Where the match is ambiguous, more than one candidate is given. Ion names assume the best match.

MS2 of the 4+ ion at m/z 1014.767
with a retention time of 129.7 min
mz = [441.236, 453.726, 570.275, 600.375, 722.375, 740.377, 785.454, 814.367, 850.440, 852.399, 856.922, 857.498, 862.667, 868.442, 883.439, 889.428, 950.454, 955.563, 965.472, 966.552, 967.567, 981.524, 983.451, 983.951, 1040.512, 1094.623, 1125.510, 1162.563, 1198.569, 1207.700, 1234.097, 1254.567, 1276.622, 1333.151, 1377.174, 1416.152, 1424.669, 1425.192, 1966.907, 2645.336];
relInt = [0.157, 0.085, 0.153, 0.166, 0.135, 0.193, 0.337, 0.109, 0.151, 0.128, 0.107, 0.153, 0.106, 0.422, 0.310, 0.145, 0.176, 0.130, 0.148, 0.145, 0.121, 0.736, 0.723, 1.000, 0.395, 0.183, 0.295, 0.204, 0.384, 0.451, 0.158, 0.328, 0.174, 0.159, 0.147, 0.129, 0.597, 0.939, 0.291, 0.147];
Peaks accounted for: none
Leading candidate: unidentified
Neutral mass: 4055.039 Da

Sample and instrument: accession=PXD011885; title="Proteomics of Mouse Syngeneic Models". Biological source: Mus musculus. Recorded for this sample: strain: EMT6; tumor type: breast cancer; extract: membrane-enriched fraction. Proteolysis was carried out with trypsin. Tandem mass spectra were obtained on Q Exactive by means of HCD fragmentation.